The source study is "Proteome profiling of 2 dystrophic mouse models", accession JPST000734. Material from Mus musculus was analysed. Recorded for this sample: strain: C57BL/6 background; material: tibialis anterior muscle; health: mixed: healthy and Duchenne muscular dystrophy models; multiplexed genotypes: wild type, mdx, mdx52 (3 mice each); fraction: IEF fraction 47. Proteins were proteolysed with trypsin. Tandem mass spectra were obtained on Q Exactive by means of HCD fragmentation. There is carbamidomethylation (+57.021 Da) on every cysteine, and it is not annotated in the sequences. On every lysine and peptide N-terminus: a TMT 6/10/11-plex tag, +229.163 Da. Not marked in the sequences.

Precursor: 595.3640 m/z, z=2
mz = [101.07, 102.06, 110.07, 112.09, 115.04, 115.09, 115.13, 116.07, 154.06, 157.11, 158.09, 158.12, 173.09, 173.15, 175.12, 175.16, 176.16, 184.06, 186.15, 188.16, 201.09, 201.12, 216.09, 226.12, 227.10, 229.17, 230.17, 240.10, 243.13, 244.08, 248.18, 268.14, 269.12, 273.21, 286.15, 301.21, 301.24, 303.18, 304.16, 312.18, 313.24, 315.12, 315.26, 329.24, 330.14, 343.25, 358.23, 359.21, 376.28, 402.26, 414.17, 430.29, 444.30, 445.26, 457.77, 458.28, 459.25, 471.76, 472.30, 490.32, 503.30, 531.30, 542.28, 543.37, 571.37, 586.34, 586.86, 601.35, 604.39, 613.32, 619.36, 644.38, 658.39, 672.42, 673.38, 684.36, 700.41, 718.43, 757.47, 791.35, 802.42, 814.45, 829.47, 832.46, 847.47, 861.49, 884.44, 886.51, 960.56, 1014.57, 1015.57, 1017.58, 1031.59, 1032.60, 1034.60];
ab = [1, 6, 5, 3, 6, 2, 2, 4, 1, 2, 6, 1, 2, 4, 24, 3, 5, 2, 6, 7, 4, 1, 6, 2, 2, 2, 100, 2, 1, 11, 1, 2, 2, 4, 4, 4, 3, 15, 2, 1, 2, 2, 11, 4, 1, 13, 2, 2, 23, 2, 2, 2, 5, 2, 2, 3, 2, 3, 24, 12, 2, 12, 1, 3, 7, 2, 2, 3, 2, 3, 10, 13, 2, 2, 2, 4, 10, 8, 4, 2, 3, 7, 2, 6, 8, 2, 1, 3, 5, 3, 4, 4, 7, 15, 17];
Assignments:
| m/z | ion |
|---|---|
| 376.28 | y1 |
| 604.39 | y3 |
| 718.43 | y5 |
| 847.47 | y6 |
| 343.25 | b1 |
| 472.30 | b2 |
| 586.34 | b4 |
| 814.45 | b6 |
| 644.38 | y4-NH3 |
| 829.47 | y6-H2O |
| 315.26 | a1 |
| 444.30 | a2 |
| 586.86 | prec-NH3^2+ |
| 102.06 | imm E |
| 230.17 | intact tag |
Peptide candidates:
* LEGGLDK: 0.70
* other: 0.30
Observed mass: 1188.713 Da
Looks chimeric with: ATELIEQR, charge 2, m/z 594.84; its peaks: y1 175.12, y2 303.18, b2 402.26, b3 531.30, y5 658.39, b5 757.47, b6 886.51, b7 1014.57